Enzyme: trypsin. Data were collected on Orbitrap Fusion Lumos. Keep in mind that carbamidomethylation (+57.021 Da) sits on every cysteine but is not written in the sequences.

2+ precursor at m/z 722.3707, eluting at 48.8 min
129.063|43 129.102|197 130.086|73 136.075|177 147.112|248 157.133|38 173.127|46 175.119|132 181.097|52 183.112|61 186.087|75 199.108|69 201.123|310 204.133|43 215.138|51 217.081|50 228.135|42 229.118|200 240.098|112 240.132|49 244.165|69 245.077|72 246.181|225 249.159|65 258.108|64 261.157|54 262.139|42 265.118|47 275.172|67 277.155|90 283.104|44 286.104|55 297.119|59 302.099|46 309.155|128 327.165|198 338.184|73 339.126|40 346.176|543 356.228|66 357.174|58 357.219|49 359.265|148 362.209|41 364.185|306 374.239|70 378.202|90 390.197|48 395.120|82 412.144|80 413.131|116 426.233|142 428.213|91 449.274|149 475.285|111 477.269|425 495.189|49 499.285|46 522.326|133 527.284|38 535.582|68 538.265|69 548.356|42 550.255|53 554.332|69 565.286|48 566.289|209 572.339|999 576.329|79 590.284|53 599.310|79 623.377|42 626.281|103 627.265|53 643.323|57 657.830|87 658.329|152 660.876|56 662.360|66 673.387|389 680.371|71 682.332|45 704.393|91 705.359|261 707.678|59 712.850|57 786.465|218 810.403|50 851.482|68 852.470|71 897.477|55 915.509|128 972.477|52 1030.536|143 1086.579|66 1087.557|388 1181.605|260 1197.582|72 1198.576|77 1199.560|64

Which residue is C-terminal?
K, lysine.

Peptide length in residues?
The peptide is 13 residues long.

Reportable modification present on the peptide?
Yes, modified as follows: deamidation on N5.

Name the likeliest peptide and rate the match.
VEQGN(deam)ELTPTQVK (99%)

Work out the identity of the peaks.
129.102 y1-H2O+; 130.086 y1-NH3+; 147.112 y1+; 201.123 a2+; 229.118 b2+; 246.181 y2+; 302.099 int. GN(deam)E; 309.155 int. PTQ-H2O; 327.165 int. PTQ; 356.228 y3-H2O+; 357.174 b3+; 374.239 y3+; 426.233 int. PTQV; 428.213 int. TPTQ; 475.285 y4+; 554.332 y5-H2O+; 572.339 y5+; 599.310 y11-H2O++; 673.387 y6+; 786.465 y7+; 915.509 y8+; 1030.536 y9+; 1087.557 y10+

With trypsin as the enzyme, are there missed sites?
Missed sites: 0.

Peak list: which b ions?
b2 and b3.

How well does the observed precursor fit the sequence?
The mass error is +1.1 ppm, as the calculated m/z is 722.3699.

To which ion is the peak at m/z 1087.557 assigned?
The m/z 1087.557 peak is y10+, meaning the last 10 residues (GNELTPTQVK), charge 1+.